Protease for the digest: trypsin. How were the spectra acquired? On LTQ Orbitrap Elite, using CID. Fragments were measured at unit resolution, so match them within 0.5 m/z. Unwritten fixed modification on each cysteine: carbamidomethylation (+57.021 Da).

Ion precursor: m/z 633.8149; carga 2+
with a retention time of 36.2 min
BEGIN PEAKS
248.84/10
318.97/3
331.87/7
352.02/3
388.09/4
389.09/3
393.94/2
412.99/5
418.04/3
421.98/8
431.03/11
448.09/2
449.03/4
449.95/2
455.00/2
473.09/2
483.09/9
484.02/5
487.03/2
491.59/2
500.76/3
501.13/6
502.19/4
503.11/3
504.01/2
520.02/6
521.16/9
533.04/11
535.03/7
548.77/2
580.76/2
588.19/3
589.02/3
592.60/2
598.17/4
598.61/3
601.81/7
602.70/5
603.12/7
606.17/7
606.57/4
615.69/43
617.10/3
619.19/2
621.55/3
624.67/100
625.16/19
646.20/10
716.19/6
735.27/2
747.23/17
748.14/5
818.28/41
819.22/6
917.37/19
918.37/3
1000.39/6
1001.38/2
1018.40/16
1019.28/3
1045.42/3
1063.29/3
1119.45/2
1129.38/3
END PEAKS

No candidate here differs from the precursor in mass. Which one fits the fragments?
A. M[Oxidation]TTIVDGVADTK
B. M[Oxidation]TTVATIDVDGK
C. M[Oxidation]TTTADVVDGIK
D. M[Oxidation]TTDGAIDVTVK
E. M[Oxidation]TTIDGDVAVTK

B, that is, M[Oxidation]TTVATIDVDGK.

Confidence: 0.99
Peak labels:
248.84 → b2
318.97 → y3
418.04 → y4
431.03 → b4-18
449.03 → b4
520.02 → b5
533.04 → y5
603.12 → b6-18
624.67 → prec-18^2
646.20 → y6
716.19 → b7-18
747.23 → y7
748.14 → y7 13C
818.28 → y8
819.22 → y8 13C
917.37 → y9
918.37 → y9 13C
1000.39 → y10-18
1018.40 → y10
1019.28 → y10 13C
1045.42 → b10-18
1063.29 → b10
1119.45 → y11